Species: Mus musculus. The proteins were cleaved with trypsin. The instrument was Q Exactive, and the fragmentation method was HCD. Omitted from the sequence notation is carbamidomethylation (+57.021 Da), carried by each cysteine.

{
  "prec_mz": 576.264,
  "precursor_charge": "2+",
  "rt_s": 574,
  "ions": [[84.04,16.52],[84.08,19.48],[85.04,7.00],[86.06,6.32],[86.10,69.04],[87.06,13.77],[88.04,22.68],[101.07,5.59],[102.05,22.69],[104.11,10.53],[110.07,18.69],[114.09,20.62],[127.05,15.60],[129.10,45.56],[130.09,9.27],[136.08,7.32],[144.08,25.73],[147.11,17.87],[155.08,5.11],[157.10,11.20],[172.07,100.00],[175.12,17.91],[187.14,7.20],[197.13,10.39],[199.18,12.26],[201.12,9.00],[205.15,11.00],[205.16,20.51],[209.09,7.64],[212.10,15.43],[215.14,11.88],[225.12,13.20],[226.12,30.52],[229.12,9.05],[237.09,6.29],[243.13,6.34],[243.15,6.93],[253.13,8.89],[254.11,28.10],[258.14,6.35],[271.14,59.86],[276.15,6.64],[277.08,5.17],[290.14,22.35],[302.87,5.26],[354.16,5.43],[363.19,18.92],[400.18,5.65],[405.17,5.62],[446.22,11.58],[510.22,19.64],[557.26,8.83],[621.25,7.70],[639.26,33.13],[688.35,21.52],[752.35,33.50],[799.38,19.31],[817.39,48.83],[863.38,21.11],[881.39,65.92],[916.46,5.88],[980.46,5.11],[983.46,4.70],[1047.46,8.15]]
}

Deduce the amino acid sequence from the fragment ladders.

At charge 2+, a precursor m/z of 576.264 gives a neutral mass of 1150.513 Da.

y-ion series, C-terminus onward, starting at 19.018 (water plus a proton):
y1 147.11: +128.09 = K
y2 276.15: +129.04 = E
y3 363.19: +87.04 = S
y4 510.22: +147.03 = M(+15.99)
y5 639.26: +129.04 = E
y6 752.35: +113.09 = L/I
y7 881.39: +129.04 = E
y8 980.46: +99.07 = V
Last y ion to MH+: 171.06 = a gap consistent with G + N

The b series goes from the N-terminus, and its starting value is a proton (1.007):
b2 172.07: +171.06 = a gap consistent with G + N
b3 271.14: +99.07 = V
b4 400.18: +129.04 = E

That gives <gap 171.06>VELEM[Oxidation]SEK; these steps do not settle the rest. Each L may be isoleucine.

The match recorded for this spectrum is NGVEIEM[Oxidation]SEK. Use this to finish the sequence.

- NG: calculated 171.064, observed 171.06
Whole peptide: calculated 1150.518 Da, measured 1150.513.

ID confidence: 99%
Fragment matches:
84.04	immonium E-H2O
84.08	immonium K-NH3
86.10	immonium L/I
87.06	a1
102.05	immonium E
129.10	y1-H2O
130.09	y1-NH3
144.08	a2
147.11	y1
157.10	int GV
172.07	b2
201.12	int VE-CO
215.14	int EI-CO
225.12	int EI-H2O
229.12	int VE
243.13	int EI
243.15	a3
253.13	b3-H2O
254.11	b3-NH3
258.14	y2-H2O
271.14	b3
276.15	y2
277.08	int EM[Oxidation]
363.19	y3
400.18	b4
446.22	y4-CH4SO
510.22	y4
621.25	y5-H2O
639.26	y5
688.35	y6-CH4SO
752.35	y6
817.39	y7-CH4SO
863.38	y7-H2O
881.39	y7
916.46	y8-CH4SO
980.46	y8